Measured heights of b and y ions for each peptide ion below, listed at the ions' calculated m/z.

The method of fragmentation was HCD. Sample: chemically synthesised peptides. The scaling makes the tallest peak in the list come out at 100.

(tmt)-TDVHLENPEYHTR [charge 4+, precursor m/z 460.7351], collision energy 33
175.119 [9] (y1)
207.116 [20] (y3^2)
276.167 [22] (y2)
288.648 [21] (y4^2)
331.218 [2] (b1)
341.690 [47] (b4^2)
398.232 [15] (b5^2)
401.696 [27] (y6^2)
413.226 [40] (y3)
432.542 [14] (y10^3)
446.245 [76] (b2)
458.717 [7] (y7^2)
462.753 [33] (b6^2)
465.565 [11] (y11^3)
519.775 [100] (b7^2)
523.239 [2] (y8^2)
545.313 [30] (b3)
568.301 [5] (b8^2)
576.289 [42] (y4)
579.781 [4] (y9^2)
632.822 [7] (b9^2)
648.310 [1] (y10^2)
682.372 [7] (b4)
705.331 [5] (y5)
795.456 [1] (b5)
802.384 [8] (y6)
916.427 [3] (y7)
924.499 [1] (b6)
1038.542 [1] (b7)
1045.470 [1] (y8)

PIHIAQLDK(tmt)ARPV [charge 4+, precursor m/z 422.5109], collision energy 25
118.086 [6] (y1)
231.147 [12] (b4^2)
266.666 [24] (b5^2)
330.695 [24] (b6^2)
348.203 [53] (b3)
400.271 [29] (y5^2)
457.785 [65] (y6^2)
461.287 [18] (b4)
492.966 [12] (y11^3)
514.327 [100] (y7^2)
530.661 [12] (y12^3)
532.324 [18] (b5)
578.356 [82] (y8^2)
613.875 [24] (y9^2)
660.383 [12] (b6)
670.417 [6] (y10^2)

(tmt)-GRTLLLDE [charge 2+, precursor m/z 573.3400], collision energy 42
148.060 [22] (y1)
263.087 [44] (y2)
329.216 [30] (b4^2)
376.171 [5] (y3)
385.758 [49] (b5^2)
442.300 [27] (b6^2)
443.293 [5] (b2)
499.813 [100] (b7^2)
657.424 [16] (b4)
770.509 [22] (b5)
859.488 [12] (y7)

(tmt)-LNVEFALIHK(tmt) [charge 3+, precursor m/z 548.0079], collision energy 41
257.171 [66] (y2^2)
313.713 [6] (y3^2)
343.254 [10] (b1)
370.255 [1] (y4^2)
376.276 [81] (y1)
405.774 [1] (y5^2)
457.297 [32] (b2)
513.335 [91] (y2)
556.366 [37] (b3)
626.419 [25] (y3)
685.408 [100] (b4)
739.503 [7] (y4)
810.540 [4] (y5)
832.477 [61] (b5)
903.514 [69] (b6)
957.608 [2] (y6)
1016.598 [18] (b7)
1129.682 [2] (b8)

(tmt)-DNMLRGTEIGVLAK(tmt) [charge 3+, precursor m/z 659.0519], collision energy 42
345.197 [36] (b1)
376.276 [93] (y1)
430.237 [21] (b5^2)
447.313 [100] (y2)
458.747 [5] (b6^2)
459.240 [26] (b2)
560.397 [82] (y3)
573.792 [56] (b8^2)
590.281 [43] (b3)
630.334 [10] (b9^2)
658.845 [64] (b10^2)
703.365 [35] (b4)
708.379 [53] (b11^2)
716.487 [62] (y5)
764.921 [19] (b12^2)
800.440 [14] (b13^2)
815.979 [24] (y13^2)
829.571 [17] (y6)
1116.683 [10] (y9)
1146.578 [8] (b8)
1259.661 [5] (b9)

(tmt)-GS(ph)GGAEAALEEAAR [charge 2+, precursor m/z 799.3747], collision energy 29
175.119 [6] (y1)
287.192 [3] (b1)
317.193 [5] (y3)
446.236 [5] (y4)
454.190 [6] (b2)
568.233 [2] (b4)
575.278 [2] (y5)
639.270 [2] (b5)
688.362 [2] (y6)
759.400 [100] (y7)
768.313 [2] (b6)
830.437 [5] (y8)
839.350 [2] (b7)
910.387 [2] (b8)
959.479 [2] (y9)
1023.471 [2] (b9)
1030.516 [1] (y10)
1144.559 [9] (y12)
1152.514 [1] (b10)
1281.556 [1] (b11)